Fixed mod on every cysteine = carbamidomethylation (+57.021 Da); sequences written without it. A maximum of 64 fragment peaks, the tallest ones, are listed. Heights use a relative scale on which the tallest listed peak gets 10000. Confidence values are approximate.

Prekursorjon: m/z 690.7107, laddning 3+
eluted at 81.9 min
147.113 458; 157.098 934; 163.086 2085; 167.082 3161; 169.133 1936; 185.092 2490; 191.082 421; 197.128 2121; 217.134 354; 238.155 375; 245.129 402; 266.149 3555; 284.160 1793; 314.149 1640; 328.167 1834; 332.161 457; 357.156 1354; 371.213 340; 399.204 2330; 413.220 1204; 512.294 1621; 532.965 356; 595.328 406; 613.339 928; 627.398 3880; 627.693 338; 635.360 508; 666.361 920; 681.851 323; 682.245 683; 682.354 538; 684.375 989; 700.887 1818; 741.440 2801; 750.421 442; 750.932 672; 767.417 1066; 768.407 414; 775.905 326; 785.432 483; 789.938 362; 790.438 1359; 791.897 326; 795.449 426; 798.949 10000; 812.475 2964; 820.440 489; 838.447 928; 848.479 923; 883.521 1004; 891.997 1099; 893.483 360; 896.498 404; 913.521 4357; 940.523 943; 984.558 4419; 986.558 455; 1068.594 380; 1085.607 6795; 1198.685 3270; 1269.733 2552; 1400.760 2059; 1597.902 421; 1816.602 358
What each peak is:
798.949  y15++
1085.607  y10
984.558  y9
913.521  y8
627.398  y5
266.149  internal PSV-H2O
1198.685  y11
167.082  internal PS-H2O
812.475  y7
741.440  y6
1269.733  y12
185.092  internal PS
399.204  internal PVMA
197.128  internal VP
163.086  a1
1400.760  y13
169.133  internal VP-CO
328.167  internal PVM
700.887  y13++
284.160  internal PSV
790.438  y15-NH3++
357.156  b3-H2O
891.997  y17++
940.523  y18++
157.098  internal PS-CO
613.339  internal PVMALT
848.479  y16++
635.360  y12++
147.113  y1
750.421  y14++
795.449  y7-NH3
191.082  b1
896.498  y8-NH3
789.938  y15-H2O++
Peptide: [+43.0058]-FPSVPVMALTATANPRVQK
Estimated confidence: 0.99
Mods: carbamylation on the N-terminus
Mass error: +0.5 ppm
Explained intensity: 80%
Protein's organism: Homo sapiens
Residues whose order the peaks leave open: P15-Q18

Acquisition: Taxon: Homo sapiens. Proteins were digested with trypsin. Ions fragmented via HCD.